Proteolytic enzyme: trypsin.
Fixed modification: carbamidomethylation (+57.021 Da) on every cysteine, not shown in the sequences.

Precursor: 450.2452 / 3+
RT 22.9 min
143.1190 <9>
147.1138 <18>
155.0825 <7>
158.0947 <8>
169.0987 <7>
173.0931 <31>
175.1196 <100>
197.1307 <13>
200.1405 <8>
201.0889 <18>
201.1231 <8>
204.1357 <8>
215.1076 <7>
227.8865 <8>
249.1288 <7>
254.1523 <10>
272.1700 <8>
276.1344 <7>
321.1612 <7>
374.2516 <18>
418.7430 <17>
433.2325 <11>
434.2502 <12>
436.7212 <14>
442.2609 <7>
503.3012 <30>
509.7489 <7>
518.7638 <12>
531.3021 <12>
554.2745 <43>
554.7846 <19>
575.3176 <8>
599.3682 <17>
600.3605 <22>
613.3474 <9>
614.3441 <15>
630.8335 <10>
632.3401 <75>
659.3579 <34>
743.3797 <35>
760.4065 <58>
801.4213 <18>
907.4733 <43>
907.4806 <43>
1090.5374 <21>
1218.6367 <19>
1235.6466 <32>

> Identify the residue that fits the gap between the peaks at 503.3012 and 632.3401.
The spacing comes out at 129.0389. That corresponds to glutamate (E), residue mass 129.0426.

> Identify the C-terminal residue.
Arginine (R).

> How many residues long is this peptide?
It contains 11 residues.

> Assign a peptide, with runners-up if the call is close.
- LKAEFQEEAKR (0.99)

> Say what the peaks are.
ion	m/z
y1	175.1196
y3	374.2516
y4	503.3012
y5	632.3401
y6	760.4065
y7	907.4733
y8^2	518.7638
y9^2	554.2745
y10	1235.6466
b4	442.2609
y1-NH3	158.0947
y6-NH3	743.3797
y8-H2O^2	509.7489
y9-NH3	1090.5374
y10-NH3	1218.6367
int. AE-CO	173.0931
int. KA	200.1405
int. AE	201.0889
int. FQ	276.1344

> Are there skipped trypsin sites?
2, namely after K2 and K10.